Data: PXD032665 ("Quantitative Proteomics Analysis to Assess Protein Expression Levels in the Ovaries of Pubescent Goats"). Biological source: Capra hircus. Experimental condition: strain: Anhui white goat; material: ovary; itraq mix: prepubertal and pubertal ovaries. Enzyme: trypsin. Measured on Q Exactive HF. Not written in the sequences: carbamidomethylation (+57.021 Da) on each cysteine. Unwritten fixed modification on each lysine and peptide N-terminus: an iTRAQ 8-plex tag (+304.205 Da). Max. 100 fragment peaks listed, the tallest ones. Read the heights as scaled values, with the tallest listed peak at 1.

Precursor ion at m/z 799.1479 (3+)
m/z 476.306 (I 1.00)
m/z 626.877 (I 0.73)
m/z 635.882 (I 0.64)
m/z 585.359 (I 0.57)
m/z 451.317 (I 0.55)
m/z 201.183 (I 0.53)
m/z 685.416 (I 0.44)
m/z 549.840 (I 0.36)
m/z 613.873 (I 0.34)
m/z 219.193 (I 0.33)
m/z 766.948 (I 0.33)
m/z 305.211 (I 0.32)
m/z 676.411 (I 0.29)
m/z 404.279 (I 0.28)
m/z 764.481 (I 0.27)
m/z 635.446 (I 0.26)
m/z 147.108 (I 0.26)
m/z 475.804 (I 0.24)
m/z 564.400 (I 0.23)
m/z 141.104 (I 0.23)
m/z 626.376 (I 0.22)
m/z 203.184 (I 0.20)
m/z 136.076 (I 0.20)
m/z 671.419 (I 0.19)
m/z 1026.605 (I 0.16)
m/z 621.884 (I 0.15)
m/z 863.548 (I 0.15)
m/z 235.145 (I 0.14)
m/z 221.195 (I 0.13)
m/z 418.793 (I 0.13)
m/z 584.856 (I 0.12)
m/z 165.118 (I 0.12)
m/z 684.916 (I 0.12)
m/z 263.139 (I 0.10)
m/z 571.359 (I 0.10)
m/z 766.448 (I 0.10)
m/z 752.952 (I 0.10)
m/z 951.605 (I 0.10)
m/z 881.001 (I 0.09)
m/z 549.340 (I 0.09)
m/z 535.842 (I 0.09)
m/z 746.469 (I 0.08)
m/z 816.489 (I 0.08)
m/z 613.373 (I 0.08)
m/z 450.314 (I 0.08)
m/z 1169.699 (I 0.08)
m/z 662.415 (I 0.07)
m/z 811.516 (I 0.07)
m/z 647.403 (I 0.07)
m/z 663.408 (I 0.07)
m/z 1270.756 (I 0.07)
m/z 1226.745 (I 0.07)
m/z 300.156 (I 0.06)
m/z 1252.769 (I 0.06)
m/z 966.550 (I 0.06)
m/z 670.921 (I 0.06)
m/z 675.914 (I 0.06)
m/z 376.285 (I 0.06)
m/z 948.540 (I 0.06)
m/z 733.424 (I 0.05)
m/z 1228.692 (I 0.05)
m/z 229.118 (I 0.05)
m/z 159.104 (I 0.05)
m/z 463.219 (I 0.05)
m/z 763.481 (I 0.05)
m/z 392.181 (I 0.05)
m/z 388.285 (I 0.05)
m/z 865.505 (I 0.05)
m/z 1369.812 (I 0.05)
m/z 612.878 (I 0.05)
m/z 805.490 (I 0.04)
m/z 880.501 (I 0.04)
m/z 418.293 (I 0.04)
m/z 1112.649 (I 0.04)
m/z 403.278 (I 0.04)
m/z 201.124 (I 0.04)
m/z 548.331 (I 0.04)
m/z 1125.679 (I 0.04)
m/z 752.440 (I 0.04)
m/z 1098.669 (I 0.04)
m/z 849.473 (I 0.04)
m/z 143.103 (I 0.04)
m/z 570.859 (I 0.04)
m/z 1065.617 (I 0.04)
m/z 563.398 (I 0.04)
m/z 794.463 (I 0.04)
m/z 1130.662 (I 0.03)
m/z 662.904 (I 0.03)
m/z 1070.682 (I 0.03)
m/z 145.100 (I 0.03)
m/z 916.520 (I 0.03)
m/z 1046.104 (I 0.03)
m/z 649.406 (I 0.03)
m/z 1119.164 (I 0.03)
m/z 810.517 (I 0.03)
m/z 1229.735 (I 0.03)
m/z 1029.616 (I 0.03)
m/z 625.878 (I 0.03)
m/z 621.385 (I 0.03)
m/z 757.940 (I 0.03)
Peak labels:
451.317 → y1+
564.400 → y2+
764.481 → y4+
863.548 → y5+
1026.605 → y6+
1125.679 → y7+
404.279 → b1+
418.793 → b2++
951.605 → b3+
476.306 → b3++
1098.669 → b4+
549.840 → b4++
1169.699 → b5+
585.359 → b5++
1270.756 → b6+
635.882 → b6++
685.416 → b7++
766.948 → b8++
816.489 → b9++
881.001 → b10++
916.520 → b11++
746.469 → y4-H2O+
626.877 → b6-H2O++
676.411 → b7-H2O++
757.940 → b8-H2O++
376.285 → a1+
1070.682 → a4+
201.124 → int. TV
229.118 → int. VE
235.145 → int. VY-CO
263.139 → int. VY
300.156 → int. VEA
392.181 → int. YVE
463.219 → int. YVEA
548.331 → int. KD
136.076 → immonium Y
305.211 → intact tag
Candidate: VKDFATVYVEAIK
Posterior probability: 0.99
Chemical formula: C91[13C]21H183N24[15N]3O29
Calculated monoisotopic mass: 2394.4291 Da
Mass error: -3.0 ppm
Explained intensity: 57%
Cleavages seen: 12 of 12
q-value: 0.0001
Neutral mass: 2394.422 Da
Residues the ladder does not order: none